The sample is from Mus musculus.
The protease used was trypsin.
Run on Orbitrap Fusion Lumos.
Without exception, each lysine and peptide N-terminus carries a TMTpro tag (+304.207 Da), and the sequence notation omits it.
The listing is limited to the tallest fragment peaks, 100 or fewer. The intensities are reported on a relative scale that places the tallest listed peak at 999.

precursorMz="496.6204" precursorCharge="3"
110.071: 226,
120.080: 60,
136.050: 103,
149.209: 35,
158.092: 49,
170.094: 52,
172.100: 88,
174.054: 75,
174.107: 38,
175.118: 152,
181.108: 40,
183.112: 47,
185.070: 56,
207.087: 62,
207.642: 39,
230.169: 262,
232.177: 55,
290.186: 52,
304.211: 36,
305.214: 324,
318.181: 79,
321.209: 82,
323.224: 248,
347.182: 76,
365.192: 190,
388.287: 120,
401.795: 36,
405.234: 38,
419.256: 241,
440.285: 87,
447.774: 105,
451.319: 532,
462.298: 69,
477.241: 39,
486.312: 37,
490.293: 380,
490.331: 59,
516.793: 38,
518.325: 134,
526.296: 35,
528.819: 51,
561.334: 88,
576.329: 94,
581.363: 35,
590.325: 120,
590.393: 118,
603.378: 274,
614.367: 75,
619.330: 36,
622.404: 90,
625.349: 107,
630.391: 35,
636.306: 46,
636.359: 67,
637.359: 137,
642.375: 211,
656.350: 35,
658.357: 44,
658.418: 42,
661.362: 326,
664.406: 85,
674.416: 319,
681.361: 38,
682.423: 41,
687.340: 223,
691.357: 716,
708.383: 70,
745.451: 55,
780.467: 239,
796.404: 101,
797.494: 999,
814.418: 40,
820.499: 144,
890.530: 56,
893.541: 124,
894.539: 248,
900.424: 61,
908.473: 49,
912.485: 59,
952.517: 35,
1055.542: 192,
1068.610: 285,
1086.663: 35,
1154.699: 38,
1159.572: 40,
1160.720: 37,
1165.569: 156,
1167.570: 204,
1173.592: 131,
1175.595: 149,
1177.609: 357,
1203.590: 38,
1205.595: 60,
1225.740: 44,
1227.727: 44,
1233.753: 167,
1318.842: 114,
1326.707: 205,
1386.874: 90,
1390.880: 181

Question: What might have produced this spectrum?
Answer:
1. DVGDW[Trp->Kynurenin]RK (90%)

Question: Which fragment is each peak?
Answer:
304.211 → y2^2+
305.214 → whole tag
451.319 → y1
526.296 → y6-17^2+
576.329 → b3
590.393 → y2-17
691.357 → b4
780.467 → y3-17
797.494 → y3
952.517 → y5-17
1068.610 → y6

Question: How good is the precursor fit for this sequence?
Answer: Expected m/z 496.6203; deviation +0.3 ppm.

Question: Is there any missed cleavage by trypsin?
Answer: Missed cleavages: 1; C-terminal to R6.